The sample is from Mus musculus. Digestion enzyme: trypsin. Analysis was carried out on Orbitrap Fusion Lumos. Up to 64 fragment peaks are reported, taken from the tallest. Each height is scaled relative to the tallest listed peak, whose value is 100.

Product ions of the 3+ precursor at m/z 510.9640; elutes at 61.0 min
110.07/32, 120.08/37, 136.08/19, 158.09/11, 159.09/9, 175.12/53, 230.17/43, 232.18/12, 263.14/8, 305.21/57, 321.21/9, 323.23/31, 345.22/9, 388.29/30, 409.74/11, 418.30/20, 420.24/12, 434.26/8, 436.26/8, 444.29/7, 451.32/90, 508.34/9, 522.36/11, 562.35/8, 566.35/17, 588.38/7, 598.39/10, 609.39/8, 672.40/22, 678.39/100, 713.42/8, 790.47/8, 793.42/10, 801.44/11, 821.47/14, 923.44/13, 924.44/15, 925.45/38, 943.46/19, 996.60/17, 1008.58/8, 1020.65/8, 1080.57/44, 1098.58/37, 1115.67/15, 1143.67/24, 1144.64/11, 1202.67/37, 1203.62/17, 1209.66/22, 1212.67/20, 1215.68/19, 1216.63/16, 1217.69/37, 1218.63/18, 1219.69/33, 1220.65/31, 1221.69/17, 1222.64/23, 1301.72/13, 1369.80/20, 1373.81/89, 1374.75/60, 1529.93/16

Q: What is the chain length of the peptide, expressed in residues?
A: 7 residues long.

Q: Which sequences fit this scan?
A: (+304.21)-IRDEFDK(+304.21)
Confidence in the match: 95%
Alternatives: none close

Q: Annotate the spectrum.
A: 451.32 = y1, 566.35 = y2, 713.42 = y3, 418.30 = b1, 345.22 = b3++, 409.74 = b4++, 1080.57 = b6, 672.40 = b3-NH3, 801.44 = b4-NH3, 120.08 = F immonium, 305.21 = cleaved tag

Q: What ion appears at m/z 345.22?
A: The peak at m/z 345.22 comes from b3++, that is, the first 3 residues (IRD), charge 2+.

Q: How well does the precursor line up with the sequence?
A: Calc. m/z 510.9639, error +0.2 ppm.